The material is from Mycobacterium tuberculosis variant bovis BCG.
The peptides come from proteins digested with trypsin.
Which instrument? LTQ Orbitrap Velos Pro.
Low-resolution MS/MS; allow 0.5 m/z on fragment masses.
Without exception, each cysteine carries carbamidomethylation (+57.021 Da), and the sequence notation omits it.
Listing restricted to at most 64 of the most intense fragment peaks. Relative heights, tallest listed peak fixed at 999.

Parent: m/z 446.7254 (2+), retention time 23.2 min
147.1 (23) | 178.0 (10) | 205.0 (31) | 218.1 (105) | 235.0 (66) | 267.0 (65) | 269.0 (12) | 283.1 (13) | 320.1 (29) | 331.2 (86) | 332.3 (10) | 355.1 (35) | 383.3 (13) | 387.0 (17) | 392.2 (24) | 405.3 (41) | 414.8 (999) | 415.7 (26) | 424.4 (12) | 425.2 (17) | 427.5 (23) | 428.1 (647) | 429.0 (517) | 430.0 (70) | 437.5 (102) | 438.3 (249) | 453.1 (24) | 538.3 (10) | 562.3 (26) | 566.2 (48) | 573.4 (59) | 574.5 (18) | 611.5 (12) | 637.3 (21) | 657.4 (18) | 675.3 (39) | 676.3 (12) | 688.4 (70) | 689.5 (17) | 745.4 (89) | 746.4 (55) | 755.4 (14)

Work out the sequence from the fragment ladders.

The neutral mass of the precursor (m/z 446.7254, 2+) is 891.436 Da.

With water plus a proton (19.018) as the starting point, the y ladder from the C-terminus reads:
y1 147.1: +128.1 = K/Q
y2 218.1: +71.0 = A
y3 331.2: +113.1 = L/I
y5 573.4: +242.2 = maybe E + L/I, or K/Q + N; order not shown
y6 688.4: +115.0 = D
y7 745.4: +57.0 = G
Delta mass, final y ion to intact peptide (MH+): 147.0 = a gap consistent with F, or M(+15.99)

b ladder from the N-terminus, baseline proton = 1.007:
b2 205.0: +204.0 = maybe F + G, or G + M(+15.99); order not shown
b3 320.1: +115.1 = D
b5 562.3: +242.2 = maybe E + L/I, or K/Q + N; order not shown
b6 675.3: +113.0 = L/I
b7 746.4: +71.1 = A
Delta (MH+ - H2O - last b): 128.0 = K/Q

These steps get as far as {147.0}GD{242.2}LA(K/Q), leaving the gaps open. I and L are not distinguished.

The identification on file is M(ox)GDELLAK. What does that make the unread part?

147.0: M(ox), 147.035 by calculation
242.2: EL, 242.127 by calculation
Whole peptide: calculated 891.437 Da, measured 891.436.

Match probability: 99%
Ions assigned:
* 218.1 = y2
* 437.5 = parent-18^2+
* 745.4 = y7
* 331.2 = y3
* 688.4 = y6
* 573.4 = y5
* 746.4 = b7
* 675.3 = b6
* 205.0 = b2
* 320.1 = b3
* 562.3 = b5
* 147.1 = y1
* 574.5 = y5 13C
* 689.5 = y6 13C
* 676.3 = b6 13C